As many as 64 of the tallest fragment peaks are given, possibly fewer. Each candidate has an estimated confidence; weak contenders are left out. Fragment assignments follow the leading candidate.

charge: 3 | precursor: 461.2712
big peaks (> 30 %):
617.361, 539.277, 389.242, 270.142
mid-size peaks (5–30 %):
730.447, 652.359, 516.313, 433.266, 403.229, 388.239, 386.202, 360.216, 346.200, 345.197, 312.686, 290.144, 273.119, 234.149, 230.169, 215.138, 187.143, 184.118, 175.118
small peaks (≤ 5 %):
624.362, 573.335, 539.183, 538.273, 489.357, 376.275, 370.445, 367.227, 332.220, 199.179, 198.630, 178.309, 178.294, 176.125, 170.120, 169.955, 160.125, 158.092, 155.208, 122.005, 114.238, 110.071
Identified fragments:
m/z 175.12: y1
m/z 290.14: y2
m/z 403.23: y3
m/z 516.31: y4
m/z 617.36: y5
m/z 730.45: y6
m/z 367.23: b1
m/z 184.12: b1^2
m/z 539.28: b3
m/z 270.14: b3^2
m/z 652.36: b4
m/z 158.09: y1-NH3
m/z 273.12: y2-NH3
m/z 386.20: y3-NH3
m/z 624.36: a4
m/z 187.14: int IT-CO
m/z 215.14: int IT
m/z 110.07: H immonium
m/z 230.17: intact tag
Top candidate: [+229.1629]-HGDIITIIDR (99%)
Modified residues: a TMT 6/10/11-plex tag on the N-terminus | Elemental formula: C58[13C]4H105N16[15N]O18 | Explained intensity: 67% | Backbone bonds with an ion: 8 of 9 | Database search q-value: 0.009 | From protein: Proliferation marker protein Ki-67 (Mki67, E9PVX6) | Protein positions: 84-93 | Neutral mass: 1380.792 Da | Stretches of unproven order: G2-D3

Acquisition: Species listed for the study: Homo sapiens and Mus musculus. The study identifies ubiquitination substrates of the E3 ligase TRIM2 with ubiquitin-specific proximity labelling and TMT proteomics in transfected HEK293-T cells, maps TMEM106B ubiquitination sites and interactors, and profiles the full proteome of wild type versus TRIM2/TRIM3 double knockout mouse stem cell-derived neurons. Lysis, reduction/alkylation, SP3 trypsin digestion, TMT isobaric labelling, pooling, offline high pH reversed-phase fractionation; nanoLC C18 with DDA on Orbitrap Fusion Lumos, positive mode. Experimental condition: method: TMT isobaric labelling, high pH reversed-phase fractionation, nanoLC-MS/MS DDA; fraction: fraction 10. Enzyme: trypsin. Peptides were fragmented with HCD.